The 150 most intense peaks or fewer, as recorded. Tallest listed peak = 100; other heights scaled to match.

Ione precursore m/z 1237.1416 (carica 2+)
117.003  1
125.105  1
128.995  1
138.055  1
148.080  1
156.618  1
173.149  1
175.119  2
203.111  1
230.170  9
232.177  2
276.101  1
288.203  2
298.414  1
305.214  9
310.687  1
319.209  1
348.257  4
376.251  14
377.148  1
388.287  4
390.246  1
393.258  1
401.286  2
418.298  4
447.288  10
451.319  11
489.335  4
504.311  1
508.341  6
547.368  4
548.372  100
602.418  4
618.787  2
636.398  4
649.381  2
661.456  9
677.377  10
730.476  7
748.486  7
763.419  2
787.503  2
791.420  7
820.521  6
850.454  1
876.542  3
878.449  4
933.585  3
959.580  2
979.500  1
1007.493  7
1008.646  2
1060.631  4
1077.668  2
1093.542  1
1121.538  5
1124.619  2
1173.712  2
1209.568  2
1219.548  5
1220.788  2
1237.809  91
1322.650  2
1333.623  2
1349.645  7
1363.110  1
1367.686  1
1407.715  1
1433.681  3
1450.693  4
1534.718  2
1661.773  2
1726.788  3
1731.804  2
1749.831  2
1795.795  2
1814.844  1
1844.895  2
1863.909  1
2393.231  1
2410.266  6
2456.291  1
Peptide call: [TMTpro]-AATENSENDITM[Oxidation]QSLPK[TMTpro]
How sure: very strong, 99%
Bond coverage: 14 of 16
Source protein: Transcriptional regulator ATRX (Atrx, Q61687)
Residues: 106-122
Residues whose order the peaks leave open: T3-E4, D9-I10
Ions assigned:
451.319	y(1)
548.372	y(2)
661.456	y(3)
748.486	y(4)
876.542	y(5)
1124.619	y(7)
376.251	b(1)
447.288	b(2)
677.377	b(4)
791.420	b(5)
878.449	b(6)
1007.493	b(7)
1121.538	b(8)
1349.645	b(10)
1450.693	b(11)
730.476	y(4)-18
959.580	y(6)-64
1060.631	y(7)-64
1173.712	y(8)-64
1795.795	b(14)-17
348.257	a(1)
649.381	a(4)
850.454	a(6)
979.500	a(7)
1093.542	a(8)
276.101	M[Oxidation]Q internal
377.148	TM[Oxidation]Q internal
305.214	cleaved tag

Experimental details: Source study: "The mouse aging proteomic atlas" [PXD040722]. Sample organism: Mus musculus. Conditions of this sample: strain: C57BL/6J; genotype: wild type; mixed in run: ages 6, 15, 24 and 30 months. Digestion: trypsin. The peptides were measured on Orbitrap Fusion Lumos.